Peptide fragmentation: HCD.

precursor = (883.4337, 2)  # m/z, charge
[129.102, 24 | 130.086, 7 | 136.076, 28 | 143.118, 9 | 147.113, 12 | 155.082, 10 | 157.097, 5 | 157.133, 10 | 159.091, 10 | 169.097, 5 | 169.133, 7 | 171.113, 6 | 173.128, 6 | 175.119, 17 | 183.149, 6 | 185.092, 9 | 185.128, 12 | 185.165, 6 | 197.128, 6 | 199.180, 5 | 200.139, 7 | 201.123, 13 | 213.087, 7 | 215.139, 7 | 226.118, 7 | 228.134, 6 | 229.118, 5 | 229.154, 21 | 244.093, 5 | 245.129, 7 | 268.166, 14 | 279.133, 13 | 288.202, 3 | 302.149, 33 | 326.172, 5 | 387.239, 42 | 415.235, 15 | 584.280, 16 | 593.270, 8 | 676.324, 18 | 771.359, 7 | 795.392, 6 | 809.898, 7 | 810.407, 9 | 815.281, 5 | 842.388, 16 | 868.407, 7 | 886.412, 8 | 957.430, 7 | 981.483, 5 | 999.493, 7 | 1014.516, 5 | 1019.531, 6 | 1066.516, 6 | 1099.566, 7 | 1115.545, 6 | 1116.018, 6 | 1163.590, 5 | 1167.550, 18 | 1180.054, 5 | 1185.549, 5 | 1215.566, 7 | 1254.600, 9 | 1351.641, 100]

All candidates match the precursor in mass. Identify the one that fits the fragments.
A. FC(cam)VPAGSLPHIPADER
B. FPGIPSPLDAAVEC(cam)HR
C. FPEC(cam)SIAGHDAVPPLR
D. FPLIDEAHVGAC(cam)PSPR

FPGIPSPLDAAVEC(cam)HR, candidate B.

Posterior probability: 0.99
Fragment assignments: {"175.119": "y1+", "771.359": "y6+", "842.388": "y7+", "957.430": "y8+", "1167.550": "y10+", "584.280": "y10++", "1254.600": "y11+", "1351.641": "y12+", "676.324": "y12++", "809.898": "y15++", "245.129": "b2+", "302.149": "b3+", "415.235": "b4+", "387.239": "a4+", "268.166": "internal PGI", "326.172": "internal PLD", "810.407": "y15++ isotope"}